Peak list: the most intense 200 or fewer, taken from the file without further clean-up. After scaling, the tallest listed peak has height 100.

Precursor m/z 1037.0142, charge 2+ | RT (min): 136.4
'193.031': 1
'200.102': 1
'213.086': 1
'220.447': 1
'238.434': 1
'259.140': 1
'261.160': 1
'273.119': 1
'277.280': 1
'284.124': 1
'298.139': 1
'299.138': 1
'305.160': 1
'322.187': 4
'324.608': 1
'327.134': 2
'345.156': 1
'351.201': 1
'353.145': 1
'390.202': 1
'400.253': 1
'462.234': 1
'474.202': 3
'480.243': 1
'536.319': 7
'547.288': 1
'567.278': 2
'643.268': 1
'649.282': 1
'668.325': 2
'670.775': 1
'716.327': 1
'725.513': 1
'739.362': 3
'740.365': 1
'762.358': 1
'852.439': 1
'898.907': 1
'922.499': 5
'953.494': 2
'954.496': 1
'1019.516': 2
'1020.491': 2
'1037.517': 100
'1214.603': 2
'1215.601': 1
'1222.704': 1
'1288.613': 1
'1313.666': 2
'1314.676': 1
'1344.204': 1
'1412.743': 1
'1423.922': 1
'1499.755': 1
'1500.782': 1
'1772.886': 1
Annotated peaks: 213.09 is b2-H2O, 273.12 is internal SGQ, 284.12 is b3-H2O, 351.20 is y3, 462.23 is y4-H2O, 480.24 is y4, 567.28 is y5, 643.27 is b7-H2O, 668.33 is y6, 739.36 is y7, 740.37 is y7 iso1, 852.44 is y8, 953.49 is y9, 954.50 is y9 iso1, 1214.60 is y11, 1215.60 is y11 iso1, 1313.67 is y12, 1314.68 is y12 iso1, 1412.74 is y13, 1499.76 is y14
Putative IDs:
* ETASGQSVVNFTLATSEGFK 99%
Formula: C90H141N23O33; Backbone bonds with an ion: 11 of 19; Protein: Single-stranded DNA-binding protein 1 (ssb1, Q8KB47); Location: 22-41; Species: Chlorobaculum tepidum; Order not fixed by the main ion series: E1-Q6, N10-F11, G18-K20

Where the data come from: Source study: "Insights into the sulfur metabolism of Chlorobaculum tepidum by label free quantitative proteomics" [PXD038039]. Taxon: Chlorobaculum tepidum TLS. Recorded for this sample: material: whole cell lysate; time: 40 hours post incubation. Protease used: trypsin. Fragmentation = HCD.